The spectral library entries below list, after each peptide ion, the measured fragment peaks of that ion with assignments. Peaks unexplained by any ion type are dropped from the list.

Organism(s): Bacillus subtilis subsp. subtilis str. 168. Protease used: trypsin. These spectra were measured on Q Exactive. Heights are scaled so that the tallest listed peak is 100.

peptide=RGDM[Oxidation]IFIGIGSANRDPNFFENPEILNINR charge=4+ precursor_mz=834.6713
120.081 (rel. 100) F immonium
171.112 (rel. 13) int(IG)
175.119 (rel. 13) y1
199.107 (rel. 9) int(PE-CO)
227.103 (rel. 18) int(PE)
329.153 (rel. 7) b3
516.289 (rel. 19) y4
629.373 (rel. 27) y5
736.339 (rel. 7) b6
742.456 (rel. 26) y6
810.402 (rel. 14) b15 2+
871.497 (rel. 11) y7
906.451 (rel. 8) b8
907.447 (rel. 8) b8 isotope
968.549 (rel. 70) y8
1063.017 (rel. 7) b19 2+
1082.600 (rel. 18) y9
1830.888 (rel. 30) b17
1977.958 (rel. 21) b18
Match probability: 99%